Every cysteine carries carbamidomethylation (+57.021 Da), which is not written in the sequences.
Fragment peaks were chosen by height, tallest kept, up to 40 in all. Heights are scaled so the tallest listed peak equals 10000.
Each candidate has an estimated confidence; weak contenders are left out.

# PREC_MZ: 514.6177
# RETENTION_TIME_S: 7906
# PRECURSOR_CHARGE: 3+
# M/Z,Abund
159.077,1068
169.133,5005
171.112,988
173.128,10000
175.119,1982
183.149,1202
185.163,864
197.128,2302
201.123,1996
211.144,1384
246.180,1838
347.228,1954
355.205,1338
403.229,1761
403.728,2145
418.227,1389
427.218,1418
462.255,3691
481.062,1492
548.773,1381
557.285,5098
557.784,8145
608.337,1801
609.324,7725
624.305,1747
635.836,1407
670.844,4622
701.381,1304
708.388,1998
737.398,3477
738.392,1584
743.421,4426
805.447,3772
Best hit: GGTTHLGLPVFN[Deamidated]TVK (very high)
Elemental formula: C70H112N18O21
Theoretical neutral mass: 1540.8249 Da
Precursor mass error: +4.1 ppm
Matched intensity: 30%
Bonds covered: 7 of 14
Protein: Succinate--CoA ligase [ADP-forming] subunit alpha (sucD, Q51567)
Residues whose order the peaks leave open: G1-G7, V14-K15
Marked peaks:
246.180 y2 +VK
347.228 y3 +T
462.255 y4 +N[Deamidated]
609.324 y5 +F
708.388 y6 +V
805.447 y7 +P
403.229 y7²⁺
624.305 b7
737.398 b8 +L

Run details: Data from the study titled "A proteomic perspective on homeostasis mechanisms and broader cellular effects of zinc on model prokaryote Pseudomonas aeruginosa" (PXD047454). Source species: Pseudomonas aeruginosa PAO1. Recorded for this sample: material: cells; medium: M9 minimal medium; time: 16 h (mid-log phase). Protease: trypsin. Acquisition was done on Q Exactive.